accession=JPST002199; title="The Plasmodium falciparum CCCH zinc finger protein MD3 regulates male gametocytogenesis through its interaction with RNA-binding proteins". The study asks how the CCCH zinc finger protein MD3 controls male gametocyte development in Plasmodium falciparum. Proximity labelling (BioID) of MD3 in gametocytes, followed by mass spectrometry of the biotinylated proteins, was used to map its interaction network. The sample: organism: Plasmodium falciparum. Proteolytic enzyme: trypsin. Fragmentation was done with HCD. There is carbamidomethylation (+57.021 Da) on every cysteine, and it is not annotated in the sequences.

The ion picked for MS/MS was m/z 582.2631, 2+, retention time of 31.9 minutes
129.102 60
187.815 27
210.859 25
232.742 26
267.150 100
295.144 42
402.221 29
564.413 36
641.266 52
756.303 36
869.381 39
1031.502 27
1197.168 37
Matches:
1) FFLDGYCNK (prob. 90%)
PTMs: only the fixed ones; Elemental formula: C54H74N12O15S; Theoretical neutral mass: 1162.5117 Da; Share of listed intensity explained: 61%; Observed mass: 1162.512 Da; Residues whose order the peaks leave open: G5-K9
Annotation: 129.10 (y1-H2O); 267.15 (a2); 295.14 (b2); 641.27 (y5); 756.30 (y6); 869.38 (y7)